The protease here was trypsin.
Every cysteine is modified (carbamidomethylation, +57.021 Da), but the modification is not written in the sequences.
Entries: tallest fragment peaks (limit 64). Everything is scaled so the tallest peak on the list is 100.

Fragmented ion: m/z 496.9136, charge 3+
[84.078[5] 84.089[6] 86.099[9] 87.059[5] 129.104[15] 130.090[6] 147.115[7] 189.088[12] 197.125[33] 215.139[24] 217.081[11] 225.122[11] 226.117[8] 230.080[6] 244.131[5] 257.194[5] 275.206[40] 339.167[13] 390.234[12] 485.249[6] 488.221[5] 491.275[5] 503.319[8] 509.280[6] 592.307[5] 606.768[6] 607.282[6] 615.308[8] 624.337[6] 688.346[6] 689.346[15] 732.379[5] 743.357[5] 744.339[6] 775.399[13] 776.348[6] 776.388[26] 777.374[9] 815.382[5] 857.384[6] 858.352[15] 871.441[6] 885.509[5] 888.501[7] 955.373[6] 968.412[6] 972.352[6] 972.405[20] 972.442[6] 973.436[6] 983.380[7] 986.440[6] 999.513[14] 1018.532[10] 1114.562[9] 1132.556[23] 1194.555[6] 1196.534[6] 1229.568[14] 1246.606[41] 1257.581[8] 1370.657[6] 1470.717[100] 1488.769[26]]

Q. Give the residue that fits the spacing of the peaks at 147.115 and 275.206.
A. Gap 128.091: lysine (K), residue mass 128.095.

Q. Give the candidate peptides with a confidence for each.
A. ELNDERDNIDKK (0.99)

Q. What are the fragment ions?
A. 1246.606 -> y10+, 275.206 -> y2+, 215.139 -> a2+, 1132.556 -> y9+, 129.104 -> y1-H2O+, 1229.568 -> y10-NH3+, 999.513 -> y8-H2O+, 339.167 -> b3-H2O+, 390.234 -> y3+, 225.122 -> b2-H2O+, 86.099 -> L/I immonium, 1114.562 -> y9-H2O+, 503.319 -> y4+, 888.501 -> y7+, 147.115 -> y1+, 968.412 -> b8-H2O+, 509.280 -> y8++, 1196.534 -> b10-H2O+, 732.379 -> y6+

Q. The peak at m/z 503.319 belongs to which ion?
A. For m/z 503.319, the assignment is y4+: the last 4 residues (IDKK), charge 1+.

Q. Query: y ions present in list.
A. y1, y2, y3, y4, y6, y7, y8, y9 and y10.

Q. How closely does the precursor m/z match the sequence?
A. Computed m/z 496.9145, giving -1.8 ppm error.